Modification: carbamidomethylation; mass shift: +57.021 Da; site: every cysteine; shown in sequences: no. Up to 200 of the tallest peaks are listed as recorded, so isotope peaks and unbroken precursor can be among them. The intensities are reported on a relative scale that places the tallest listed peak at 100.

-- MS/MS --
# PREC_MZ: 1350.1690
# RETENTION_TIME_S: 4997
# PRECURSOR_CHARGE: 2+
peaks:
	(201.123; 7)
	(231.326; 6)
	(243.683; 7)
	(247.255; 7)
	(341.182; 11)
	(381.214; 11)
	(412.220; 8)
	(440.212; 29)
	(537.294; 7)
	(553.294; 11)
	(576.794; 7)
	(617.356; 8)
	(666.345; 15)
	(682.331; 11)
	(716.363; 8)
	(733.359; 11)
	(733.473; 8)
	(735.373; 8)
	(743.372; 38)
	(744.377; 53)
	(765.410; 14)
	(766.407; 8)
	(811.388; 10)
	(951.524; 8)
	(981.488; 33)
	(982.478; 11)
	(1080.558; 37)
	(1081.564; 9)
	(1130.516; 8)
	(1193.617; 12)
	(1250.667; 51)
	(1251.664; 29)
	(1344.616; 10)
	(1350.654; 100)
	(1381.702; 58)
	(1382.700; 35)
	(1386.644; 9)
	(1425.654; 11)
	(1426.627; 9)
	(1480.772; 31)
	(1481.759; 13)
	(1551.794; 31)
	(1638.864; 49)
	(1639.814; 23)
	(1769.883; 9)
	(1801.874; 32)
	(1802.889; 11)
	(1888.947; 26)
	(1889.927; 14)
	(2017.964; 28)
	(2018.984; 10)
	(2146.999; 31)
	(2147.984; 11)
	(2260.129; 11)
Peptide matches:
#1 DGPVALEESYSAVMGIVSEVEQYVK 0.99
Calculated monoisotopic mass: 2698.3048 Da
Share of listed intensity explained: 61%
Bond coverage: 16 of 24
Neutral mass: 2698.323 Da
Stretches of unproven order: D1-A5, S18-E19, Q22-K25
Annotation:
* 412.220 = a5
* 440.212 = b5
* 537.294 = y4
* 553.294 = b6
* 666.345 = y5
* 682.331 = b7
* 765.410 = y6
* 766.407 = y6 isotope
* 811.388 = b8
* 981.488 = y8
* 1080.558 = y9
* 1081.564 = y9 isotope
* 1130.516 = b11-H2O
* 1193.617 = y10
* 1250.667 = y11
* 1251.664 = y11 isotope
* 1381.702 = y12
* 1382.700 = y12 isotope
* 1480.772 = y13
* 1551.794 = y14
* 1638.864 = y15
* 1801.874 = y16
* 1802.889 = y16 isotope
* 1888.947 = y17
* 2017.964 = y18
* 2018.984 = y18 isotope
* 2146.999 = y19
* 2260.129 = y20

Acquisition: Sample from Homo sapiens. Experimental condition: strain: HCA2-hTert; material: primary fibroblasts; genotype: ATG7 knockout; treatment: heavy SILAC labeling (13C6 Arg, 13C6 Lys); time: 6 days of labeling; medium: SILAC MEM with 15% dialyzed FBS; setting: confluent quiescent culture. Acquired with HCD fragmentation.